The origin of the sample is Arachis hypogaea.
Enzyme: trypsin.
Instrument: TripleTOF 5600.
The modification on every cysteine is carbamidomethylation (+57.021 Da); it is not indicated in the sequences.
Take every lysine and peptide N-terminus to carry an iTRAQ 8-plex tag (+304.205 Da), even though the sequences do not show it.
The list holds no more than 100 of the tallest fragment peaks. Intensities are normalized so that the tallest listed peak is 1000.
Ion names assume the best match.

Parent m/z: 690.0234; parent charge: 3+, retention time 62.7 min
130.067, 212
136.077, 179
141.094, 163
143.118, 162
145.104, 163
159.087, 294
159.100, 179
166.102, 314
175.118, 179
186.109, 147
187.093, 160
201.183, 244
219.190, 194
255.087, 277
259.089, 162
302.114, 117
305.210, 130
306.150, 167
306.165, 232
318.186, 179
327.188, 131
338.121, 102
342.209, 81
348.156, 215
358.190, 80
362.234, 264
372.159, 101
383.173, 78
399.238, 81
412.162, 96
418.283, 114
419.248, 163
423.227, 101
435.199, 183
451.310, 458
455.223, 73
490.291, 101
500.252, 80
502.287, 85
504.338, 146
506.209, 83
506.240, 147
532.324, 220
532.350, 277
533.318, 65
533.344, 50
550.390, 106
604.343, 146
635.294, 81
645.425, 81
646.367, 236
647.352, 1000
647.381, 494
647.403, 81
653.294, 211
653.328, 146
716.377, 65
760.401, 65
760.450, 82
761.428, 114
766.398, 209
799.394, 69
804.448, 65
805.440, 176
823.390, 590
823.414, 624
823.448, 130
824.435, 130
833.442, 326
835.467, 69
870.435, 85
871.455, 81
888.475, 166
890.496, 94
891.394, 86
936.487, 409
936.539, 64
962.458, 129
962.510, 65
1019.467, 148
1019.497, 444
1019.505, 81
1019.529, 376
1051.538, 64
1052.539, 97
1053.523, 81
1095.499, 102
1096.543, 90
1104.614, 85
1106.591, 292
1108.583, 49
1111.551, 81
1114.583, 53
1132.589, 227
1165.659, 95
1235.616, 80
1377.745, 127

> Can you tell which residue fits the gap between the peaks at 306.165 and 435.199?
Gap 129.034: glutamate (E), residue mass 129.043.

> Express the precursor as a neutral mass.
2067.048 Da, calculated as (m/z − 1.00728) × 3.

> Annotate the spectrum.
175.118 y1
306.165 y2
435.199 y3
506.240 y4
766.398 y6
823.414 y7
936.487 y8
1106.591 y10
362.234 b1
419.248 b2
532.350 b3
833.442 b5
1019.505 b7
1132.589 b8
635.294 y5-H2O
1114.583 b8-H2O
504.338 a3
348.156 int(FAE)
305.210 intact tag

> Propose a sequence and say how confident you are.
  GGLDWEGLLGLFAEMR | secure, 99%